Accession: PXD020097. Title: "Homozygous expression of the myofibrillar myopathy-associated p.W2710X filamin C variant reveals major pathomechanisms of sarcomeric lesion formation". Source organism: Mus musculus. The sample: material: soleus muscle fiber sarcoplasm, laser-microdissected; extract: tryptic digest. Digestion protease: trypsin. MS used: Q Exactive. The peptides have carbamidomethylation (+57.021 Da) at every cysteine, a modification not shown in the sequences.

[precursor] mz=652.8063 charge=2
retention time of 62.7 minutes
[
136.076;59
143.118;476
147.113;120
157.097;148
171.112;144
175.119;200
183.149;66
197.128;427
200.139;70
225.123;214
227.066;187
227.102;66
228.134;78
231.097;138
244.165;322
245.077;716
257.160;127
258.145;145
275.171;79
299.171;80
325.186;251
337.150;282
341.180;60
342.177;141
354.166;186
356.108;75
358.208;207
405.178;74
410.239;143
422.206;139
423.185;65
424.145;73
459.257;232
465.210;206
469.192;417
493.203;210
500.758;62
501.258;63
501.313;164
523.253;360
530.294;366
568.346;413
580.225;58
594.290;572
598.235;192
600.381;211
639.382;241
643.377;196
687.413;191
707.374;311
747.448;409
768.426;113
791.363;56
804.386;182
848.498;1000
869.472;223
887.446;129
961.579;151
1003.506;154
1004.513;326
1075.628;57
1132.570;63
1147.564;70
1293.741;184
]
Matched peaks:
147.113 → y1
197.128 → a2
225.123 → b2
257.160 → y2-H2O
258.145 → y2-NH3
275.171 → y2
354.166 → b3
405.178 → y3-NH3
422.206 → y3
459.257 → y4-CH4SO
469.192 → b4
523.253 → y4
530.294 → y5-CH4SO
580.225 → b5-H2O
594.290 → y5
598.235 → b5
643.377 → y6-CH4SO
707.374 → y6
887.446 → y8-CH4SO
Match: (pyro)-QLEDELATM(ox)QK, probability 99%
Modifications: cyclisation to pyroglutamate on the N-terminus and oxidation on M9
Chemical formula: C54H89N13O22S
Matched intensity: 33%
From protein: Tropomyosin alpha-3 chain (Tpm3, P21107)
Protein's organism: Mus musculus
Observed mass: 1303.598 Da
Probably mixed in: VAPEEHPTLLTEAPLNPK [z=3] - b2 171.112, y2 244.165, y3 358.208, y5 568.346, y6 639.382, y7 768.426, y8 869.472, y12 1293.741